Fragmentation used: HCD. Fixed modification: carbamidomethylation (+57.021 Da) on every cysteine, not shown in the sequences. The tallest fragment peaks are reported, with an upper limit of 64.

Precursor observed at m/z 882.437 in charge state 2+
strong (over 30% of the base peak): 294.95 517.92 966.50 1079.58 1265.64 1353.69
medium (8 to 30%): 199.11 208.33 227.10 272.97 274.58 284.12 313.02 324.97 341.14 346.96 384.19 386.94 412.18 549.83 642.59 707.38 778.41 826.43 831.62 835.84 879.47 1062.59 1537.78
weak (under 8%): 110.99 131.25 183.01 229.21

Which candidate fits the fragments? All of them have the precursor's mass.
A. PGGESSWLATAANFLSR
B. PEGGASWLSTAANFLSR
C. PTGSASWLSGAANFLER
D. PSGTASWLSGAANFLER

Chosen: B (PEGGASWLSTAANFLSR). The matched b and y ions number 4 for A, 11 for B, 1 for C and 0 for D.

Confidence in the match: firm, 99%
Peak annotations:
mz,ion
707.38,y6
778.41,y7
879.47,y8
966.50,y9
1079.58,y10
1265.64,y11
1537.78,y15
227.10,b2
284.12,b3
341.14,b4
412.18,b5
199.11,a2
384.19,a5